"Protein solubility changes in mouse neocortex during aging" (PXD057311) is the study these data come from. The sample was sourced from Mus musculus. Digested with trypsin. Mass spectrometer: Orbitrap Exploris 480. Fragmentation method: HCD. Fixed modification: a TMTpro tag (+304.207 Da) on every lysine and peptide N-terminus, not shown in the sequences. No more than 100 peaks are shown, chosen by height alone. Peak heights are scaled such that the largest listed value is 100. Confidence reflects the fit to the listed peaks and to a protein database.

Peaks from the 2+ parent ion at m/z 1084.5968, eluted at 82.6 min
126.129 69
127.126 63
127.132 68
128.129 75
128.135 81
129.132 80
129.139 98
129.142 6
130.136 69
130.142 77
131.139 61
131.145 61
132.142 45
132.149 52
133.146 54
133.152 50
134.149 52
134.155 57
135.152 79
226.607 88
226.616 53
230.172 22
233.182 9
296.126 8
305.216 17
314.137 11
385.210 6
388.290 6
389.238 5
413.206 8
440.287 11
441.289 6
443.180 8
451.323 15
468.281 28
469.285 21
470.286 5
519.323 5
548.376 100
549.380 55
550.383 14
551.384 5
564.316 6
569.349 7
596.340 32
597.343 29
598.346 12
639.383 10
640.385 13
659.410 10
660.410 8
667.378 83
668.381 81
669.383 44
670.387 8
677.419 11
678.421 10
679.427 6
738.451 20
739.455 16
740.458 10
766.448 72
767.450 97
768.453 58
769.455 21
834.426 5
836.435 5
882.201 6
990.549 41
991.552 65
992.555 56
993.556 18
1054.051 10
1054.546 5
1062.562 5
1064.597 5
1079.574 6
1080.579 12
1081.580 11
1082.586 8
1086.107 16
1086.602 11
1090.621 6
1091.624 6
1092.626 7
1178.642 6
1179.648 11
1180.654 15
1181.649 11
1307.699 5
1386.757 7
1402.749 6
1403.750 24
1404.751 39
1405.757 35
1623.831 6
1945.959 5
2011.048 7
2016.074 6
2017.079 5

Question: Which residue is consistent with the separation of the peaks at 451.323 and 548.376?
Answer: The separation is 97.053, consistent with proline (P) at residue mass 97.053.

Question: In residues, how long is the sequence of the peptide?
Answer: Residues: 14.

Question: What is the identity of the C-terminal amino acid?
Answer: Lysine, i.e. K.

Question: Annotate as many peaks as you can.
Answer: 126.129 (reporter ion), 127.126 (reporter ion), 127.132 (reporter ion), 128.129 (reporter ion), 128.135 (reporter ion), 129.132 (reporter ion), 129.139 (reporter ion), 129.142 (reporter ion), 130.136 (reporter ion), 130.142 (reporter ion), 131.139 (reporter ion), 131.145 (reporter ion), 132.142 (reporter ion), 132.149 (reporter ion), 133.146 (reporter ion), 133.152 (reporter ion), 134.149 (reporter ion), 134.155 (reporter ion), 135.152 (reporter ion), 296.126 (internal-PSE-H2O), 305.216 (tag ion), 314.137 (internal-PSE), 413.206 (internal-VPSE), 440.287 (a1), 441.289 (a1 M+1), 443.180 (internal-PSEE), 451.323 (y1), 468.281 (b1), 548.376 (y2), 549.380 (y2 M+1), 550.383 (y2 M+2), 551.384 (y2 M+3), 596.340 (b2), 639.383 (a3), 659.410 (y3-H2O), 660.410 (y3-H2O M+1), 667.378 (b3), 677.419 (y3), 678.421 (y3 M+1), 679.427 (y3 M+2), 738.451 (a4), 739.455 (a4 M+1), 740.458 (a4 M+2), 766.448 (b4), 990.549 (y6), 1079.574 (b7), 1178.642 (b8), 1402.749 (y10)

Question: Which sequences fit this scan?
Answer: YQAVPSEVPSEEPK
Conf.: 99%